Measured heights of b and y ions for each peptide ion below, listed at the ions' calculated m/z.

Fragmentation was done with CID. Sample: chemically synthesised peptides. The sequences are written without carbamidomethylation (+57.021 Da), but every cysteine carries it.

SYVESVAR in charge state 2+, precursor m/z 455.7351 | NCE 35
175.1190	4 "y1"
246.1561	5 "y2"
251.1026	46 "b2"
281.1532	1 "y5++"
330.6874	11 "y6++"
345.2245	5 "y3"
350.1711	25 "b3"
412.2191	3 "y7++"
432.2565	24 "y4"
479.2137	9 "b4"
561.2991	51 "y5"
566.2457	3 "b5"
660.3675	100 "y6"
665.3141	3 "b6"
736.3512	3 "b7"
823.4308	1 "y7"

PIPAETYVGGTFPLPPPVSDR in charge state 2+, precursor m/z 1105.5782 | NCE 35
377.1779	2 "y3"
379.2340	1 "b4"
476.2463	1 "y4"
508.2766	1 "b5"
573.2991	4 "y5"
609.3243	2 "b6"
613.3324	1 "y11++"
670.3519	10 "y6"
670.3539	10 "y13++"
767.4046	100 "y7"
772.3876	7 "b7"
801.4197	1 "y15++"
851.9436	1 "y16++"
871.4560	12 "b8"
880.4887	2 "y8"
916.4649	1 "y17++"
928.4775	6 "b9"
951.9835	1 "y18++"
977.5414	61 "y9"
985.4989	4 "b10"
1000.5098	64 "y19++"
1057.0519	3 "y20++"
1086.5466	10 "b11"
1124.6099	28 "y10"
1225.6576	9 "y11"
1233.6150	26 "b12"
1282.6790	14 "y12"
1330.6677	2 "b13"
1339.7004	35 "y13"
1438.7689	16 "y14"
1443.7518	40 "b14"
1540.8046	4 "b15"
1601.8323	5 "y15"
1637.8574	2 "b16"
1702.8799	3 "y16"
1734.9102	1 "b17"
1831.9225	1 "y17"
1833.9785	5 "b18"
1902.9596	1 "y18"
1921.0106	1 "b19"

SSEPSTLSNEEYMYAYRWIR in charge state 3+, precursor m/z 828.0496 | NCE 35
288.2030	1 "y2"
304.1139	3 "b3"
397.2270	3 "y5++"
401.1667	1 "b4"
432.7456	2 "y6++"
474.2823	1 "y3"
488.1987	1 "b5"
514.2772	2 "y7++"
579.7975	2 "y8++"
589.2464	2 "b6"
630.3834	1 "y4"
661.3292	3 "y9++"
702.3304	7 "b7"
725.8505	3 "y10++"
789.3625	3 "b8"
790.3718	4 "y11++"
793.4468	2 "y5"
847.3932	17 "y12++"
864.4839	1 "y6"
890.9092	100 "y13++"
903.4054	1 "b9"
947.4512	37 "y14++"
997.9751	19 "y15++"
1027.5472	1 "y7"
1032.4480	2 "b10"
1041.4911	24 "y16++"
1097.9729	1 "b18++"
1154.5150	13 "b19++"
1154.5388	13 "y18++"
1158.5876	1 "y8"
1198.0548	1 "y19++"
1321.6510	1 "y9"
1324.5540	1 "b12"
1450.6936	1 "y10"
1455.5944	1 "b13"
1618.6577	1 "b14"
1689.6948	1 "b15"
1852.7582	1 "b16"

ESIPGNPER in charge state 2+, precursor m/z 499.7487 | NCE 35
175.1190	1 "y1"
217.0819	2 "b2"
304.1616	1 "y2"
330.1660	12 "b3"
335.1694	97 "y6++"
391.7114	8 "y7++"
401.2143	29 "y3"
427.2187	1 "b4"
435.2274	1 "y8++"
484.2402	1 "b5"
515.2573	2 "y4"
572.2787	5 "y5"
598.2831	2 "b6"
669.3315	100 "y6"
695.3359	1 "b7"
782.4155	2 "y7"
824.3785	1 "b8"
869.4476	1 "y8"

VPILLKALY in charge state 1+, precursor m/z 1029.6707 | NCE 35
295.1652	1 "y2"
310.2125	1 "b3"
366.2024	1 "y3"
423.2966	5 "b4"
494.2973	6 "y4"
536.3807	12 "b5"
607.3813	5 "y5"
664.4756	17 "b6"
720.4655	6 "y6"
735.5127	39 "b7"
833.5495	1 "y7"
848.5968	100 "b8"
930.6023	1 "y8"

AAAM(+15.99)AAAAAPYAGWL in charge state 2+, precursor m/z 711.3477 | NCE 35
214.1186	1 "b3"
318.1812	3 "y2"
361.1540	2 "b4"
375.2027	2 "y3"
432.1911	3 "b5"
446.2398	5 "y4"
503.2282	18 "b6"
574.2654	22 "b7"
609.3031	3 "y5"
645.3025	100 "b8"
706.3559	1 "y6"
716.3396	13 "b9"
777.3930	51 "y7"
813.3923	1 "b10"
848.4301	18 "y8"
919.4672	25 "y9"
976.4557	4 "b11"
990.5043	2 "y10"
1047.4928	8 "b12"
1061.5415	2 "y11"
1104.5143	16 "b13"
1208.5769	1 "y12"
1279.6140	1 "y13"
1290.5936	1 "b14"

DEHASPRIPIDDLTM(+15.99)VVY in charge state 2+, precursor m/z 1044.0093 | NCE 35
380.2180	1 "y3"
382.1357	1 "b3"
453.1729	3 "b4"
502.2514	1 "b9++"
527.2534	1 "y4"
540.2049	3 "b5"
616.3069	1 "b11++"
628.3011	1 "y5"
637.2576	1 "b6"
673.8204	1 "b12++"
725.8842	1 "y12++"
730.3624	2 "b13++"
741.3851	1 "y6"
774.4105	1 "y13++"
780.8863	5 "b14++"
793.3588	2 "b7"
854.4040	18 "b15++"
856.4121	2 "y7"
903.9382	76 "b16++"
906.4428	11 "b8"
921.9745	20 "y16++"
953.4724	100 "b17++"
971.4390	1 "y8"
986.4958	4 "y17++"
1003.4955	3 "b9"
1084.5231	1 "y9"
1116.5796	3 "b10"
1181.5758	3 "y10"
1231.6066	10 "b11"
1294.6599	1 "y11"
1346.6335	5 "b12"
1450.7610	1 "y12"
1459.7175	4 "b13"
1547.8138	5 "y13"
1560.7653	2 "b14"
1634.8458	3 "y14"
1705.8829	1 "y15"
1707.8007	1 "b15"
1806.8690	1 "b16"
1842.9419	1 "y16"
1905.9375	1 "b17"

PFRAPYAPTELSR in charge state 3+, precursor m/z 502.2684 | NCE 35
175.1190	2 "y1"
188.1212	1 "y3++"
201.1184	1 "b3++"
236.6370	1 "b4++"
245.1284	1 "b2"
262.1510	2 "y2"
285.1634	1 "b5++"
303.1663	1 "y5++"
351.6927	100 "y6++"
366.6950	11 "b6++"
375.2350	8 "y3"
387.2112	8 "y7++"
401.2296	1 "b3"
402.2136	69 "b7++"
450.7400	9 "b8++"
468.7429	1 "y8++"
472.2667	2 "b4"
504.2776	1 "y4"
517.2693	1 "y9++"
552.7878	1 "y10++"
565.7851	4 "b10++"
569.3195	1 "b5"
605.3253	15 "y5"
622.3271	3 "b11++"
630.8384	3 "y11++"
702.3781	46 "y6"
704.3726	7 "y12++"
732.3828	11 "b6"
773.4152	3 "y7"
803.4199	62 "b7"
936.4785	1 "y8"
1001.5203	1 "b9"
1033.5312	1 "y9"
1104.5684	1 "y10"
1130.5629	1 "b10"
1260.6696	1 "y11"

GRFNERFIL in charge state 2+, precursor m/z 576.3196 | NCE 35
214.1299	7 "b2"
238.1242	1 "b4++"
245.1860	6 "y2"
339.2027	1 "y5++"
361.1983	3 "b3"
380.6961	48 "b6++"
392.2544	2 "y3"
396.2242	1 "y6++"
454.2303	29 "b7++"
469.7584	2 "y7++"
475.2412	10 "b4"
510.7723	41 "b8++"
548.3555	100 "y4"
604.2838	28 "b5"
677.3981	10 "y5"
760.3849	2 "b6"
791.4410	12 "y6"
907.4533	1 "b7"
938.5094	27 "y7"
1020.5374	1 "b8"

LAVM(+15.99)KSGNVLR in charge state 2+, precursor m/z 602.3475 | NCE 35
175.1190	6 "y1"
185.1284	6 "b2"
284.1969	4 "b3"
288.2030	6 "y2"
323.1876	1 "y6++"
352.1940	2 "b7++"
387.2350	11 "y7++"
387.2714	11 "y3"
409.2155	5 "b8++"
431.2323	12 "b4"
460.7527	37 "y8++"
501.3144	55 "y4"
510.2870	56 "y9++"
515.2917	4 "b10++"
545.8055	28 "y10++"
558.3358	100 "y5"
559.3272	31 "b5"
645.3679	47 "y6"
646.3593	25 "b6"
703.3807	2 "b7"
773.4628	26 "y7"
817.4236	27 "b8"
916.4921	5 "b9"
920.4982	13 "y8"
1019.5667	3 "y9"
1029.5762	8 "b10"
1090.6038	1 "y10"